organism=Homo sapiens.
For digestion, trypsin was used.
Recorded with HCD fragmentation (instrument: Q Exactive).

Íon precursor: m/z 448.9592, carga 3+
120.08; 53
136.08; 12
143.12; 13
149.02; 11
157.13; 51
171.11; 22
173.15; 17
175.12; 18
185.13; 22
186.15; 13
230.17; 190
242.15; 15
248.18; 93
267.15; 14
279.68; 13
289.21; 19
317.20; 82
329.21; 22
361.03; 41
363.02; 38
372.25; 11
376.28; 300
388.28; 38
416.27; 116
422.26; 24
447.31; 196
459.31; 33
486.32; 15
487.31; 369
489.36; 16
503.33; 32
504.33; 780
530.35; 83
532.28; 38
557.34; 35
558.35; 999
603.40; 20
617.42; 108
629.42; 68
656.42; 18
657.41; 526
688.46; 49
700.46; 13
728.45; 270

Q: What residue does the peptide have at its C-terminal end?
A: K, lysine.

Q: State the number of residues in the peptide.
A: 10 residues long.

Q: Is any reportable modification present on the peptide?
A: Yes. Present: a TMT 6/10/11-plex tag on the N-terminus and a TMT 6/10/11-plex tag on K10.

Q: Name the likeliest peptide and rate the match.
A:
1) [+229.1629]-SVAAVALGAK[+229.1629]: almost certain

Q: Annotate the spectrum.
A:
m/z 143.12: int. VA-CO
m/z 157.13: int. AL-CO
m/z 171.11: int. VA
m/z 185.13: int. AL
m/z 230.17: intact tag
m/z 242.15: int. VAA
m/z 289.21: a1
m/z 317.20: b1
m/z 376.28: y1
m/z 388.28: a2
m/z 416.27: b2
m/z 447.31: y2
m/z 459.31: a3
m/z 486.32: y3-H2O
m/z 487.31: b3
m/z 504.33: y3
m/z 530.35: a4
m/z 558.35: b4
m/z 617.42: y4
m/z 629.42: a5
m/z 657.41: b5
m/z 688.46: y5
m/z 700.46: a6
m/z 728.45: b6

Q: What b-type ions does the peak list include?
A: b1, b2, b3, b4, b5 and b6.

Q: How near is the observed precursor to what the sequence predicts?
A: Error in ppm: +1.1 (calculated m/z 448.9587).

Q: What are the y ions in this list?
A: y1, y2, y3, y4 and y5.